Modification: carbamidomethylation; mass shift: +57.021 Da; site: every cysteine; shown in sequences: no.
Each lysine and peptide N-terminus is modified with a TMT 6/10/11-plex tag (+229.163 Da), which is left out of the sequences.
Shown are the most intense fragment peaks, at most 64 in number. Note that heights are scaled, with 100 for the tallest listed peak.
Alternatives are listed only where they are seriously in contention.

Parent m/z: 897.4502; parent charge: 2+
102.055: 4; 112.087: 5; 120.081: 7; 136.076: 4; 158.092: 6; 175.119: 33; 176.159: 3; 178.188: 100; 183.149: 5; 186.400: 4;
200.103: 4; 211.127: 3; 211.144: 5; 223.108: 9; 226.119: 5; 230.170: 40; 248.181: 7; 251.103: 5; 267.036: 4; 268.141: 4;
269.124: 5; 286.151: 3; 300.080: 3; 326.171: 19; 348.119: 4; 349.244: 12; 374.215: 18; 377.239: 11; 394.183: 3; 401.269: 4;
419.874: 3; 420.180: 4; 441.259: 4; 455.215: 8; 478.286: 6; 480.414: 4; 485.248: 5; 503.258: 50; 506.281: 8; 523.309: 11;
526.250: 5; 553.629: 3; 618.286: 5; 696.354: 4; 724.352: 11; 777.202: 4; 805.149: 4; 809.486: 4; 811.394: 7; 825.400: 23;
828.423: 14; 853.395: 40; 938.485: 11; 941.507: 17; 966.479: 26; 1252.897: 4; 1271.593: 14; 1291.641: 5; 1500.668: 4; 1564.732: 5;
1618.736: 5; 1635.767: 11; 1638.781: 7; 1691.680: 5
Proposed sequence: FEW[Dioxidation]ELPLDEAQR - 90%
Modified residues: dioxidation on W3
Elemental formula: C78[13C]4H121N18[15N]O26
Precursor mass error: +1.3 ppm
Share of listed intensity explained: 64%
Protein match: Extended synaptotagmin-1 (ESYT1, Q9BSJ8)
Location: 1041-1052
Precursor neutral mass: 1792.886 Da
Order taken from the database: P6-L7, A10-Q11
Fragment ions: 175.12 y1, 374.22 y3, 503.26 y4, 618.29 y5, 828.42 y7, 941.51 y8, 377.24 b1, 506.28 b2, 724.35 b3, 853.40 b4, 966.48 b5, 1291.64 b8, 158.09 y1-NH3, 286.15 y2-NH3, 485.25 y4-H2O, 811.39 y7-NH3, 1271.59 y10-NH3, 349.24 a1, 478.29 a2, 696.35 a3, 825.40 a4, 938.49 a5, 183.15 internal LP-CO, 200.10 internal AQ, 211.14 internal LP, 326.17 internal PLD, 348.12 internal EW[Dioxidation], 455.22 internal PLDE, 526.25 internal PLDEA, 102.06 Imm-E, 112.09 Imm-R-NH3, 120.08 Imm-F, 230.17 whole tag

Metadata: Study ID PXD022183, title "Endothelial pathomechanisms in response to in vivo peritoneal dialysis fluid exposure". The sample was prepared from Homo sapiens. Proteins were subjected to digestion with trypsin. Instrument used: Q Exactive. Fragmentation used: HCD.